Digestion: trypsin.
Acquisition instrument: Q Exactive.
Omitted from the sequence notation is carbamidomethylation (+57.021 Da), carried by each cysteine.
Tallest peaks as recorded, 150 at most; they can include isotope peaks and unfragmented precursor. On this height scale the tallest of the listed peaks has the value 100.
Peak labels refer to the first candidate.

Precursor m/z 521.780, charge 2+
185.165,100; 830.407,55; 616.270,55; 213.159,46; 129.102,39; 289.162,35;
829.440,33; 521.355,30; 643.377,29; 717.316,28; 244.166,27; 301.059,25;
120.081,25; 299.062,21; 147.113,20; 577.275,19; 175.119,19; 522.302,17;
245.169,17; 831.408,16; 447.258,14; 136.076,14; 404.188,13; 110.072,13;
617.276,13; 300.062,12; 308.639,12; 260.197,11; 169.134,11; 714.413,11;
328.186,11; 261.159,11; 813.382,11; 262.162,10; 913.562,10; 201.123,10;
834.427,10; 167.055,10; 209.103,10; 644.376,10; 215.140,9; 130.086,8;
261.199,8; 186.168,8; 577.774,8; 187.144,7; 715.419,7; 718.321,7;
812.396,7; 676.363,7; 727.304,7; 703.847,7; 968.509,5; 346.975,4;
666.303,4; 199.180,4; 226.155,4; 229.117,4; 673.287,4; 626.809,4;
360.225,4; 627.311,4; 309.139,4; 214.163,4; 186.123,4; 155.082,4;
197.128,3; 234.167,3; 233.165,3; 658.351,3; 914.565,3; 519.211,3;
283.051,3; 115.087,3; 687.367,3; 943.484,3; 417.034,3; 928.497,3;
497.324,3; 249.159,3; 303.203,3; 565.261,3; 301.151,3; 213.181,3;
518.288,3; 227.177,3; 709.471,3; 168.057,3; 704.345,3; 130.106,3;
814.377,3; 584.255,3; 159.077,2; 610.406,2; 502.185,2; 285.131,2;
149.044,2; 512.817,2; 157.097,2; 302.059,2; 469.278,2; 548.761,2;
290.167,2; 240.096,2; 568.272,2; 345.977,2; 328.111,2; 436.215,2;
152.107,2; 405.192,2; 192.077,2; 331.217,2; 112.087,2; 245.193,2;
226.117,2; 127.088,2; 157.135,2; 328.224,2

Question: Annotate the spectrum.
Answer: {"185.165": "a2", "830.407": "y7", "616.270": "y5", "213.159": "b2", "289.162": "y2", "717.316": "y6", "175.119": "y1", "831.408": "y7 isotope", "404.188": "y3", "617.276": "y5 isotope", "308.639": "y5(2+)", "215.140": "internal LT", "186.168": "a2 isotope", "187.144": "internal LT-28", "718.321": "y6 isotope", "812.396": "y7-18", "199.180": "internal LL-28", "309.139": "y5(2+) isotope", "214.163": "b2 isotope", "197.128": "internal LT-18", "519.211": "y4", "943.484": "y8", "227.177": "internal LL", "502.185": "y4-17", "290.167": "y2 isotope", "328.111": "internal PDD", "405.192": "y3 isotope", "112.087": "imm(R-17)", "328.224": "internal LLT"}

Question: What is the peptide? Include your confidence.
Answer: VLLTPDDNR
Match confidence: firm
Lower-ranked matches: none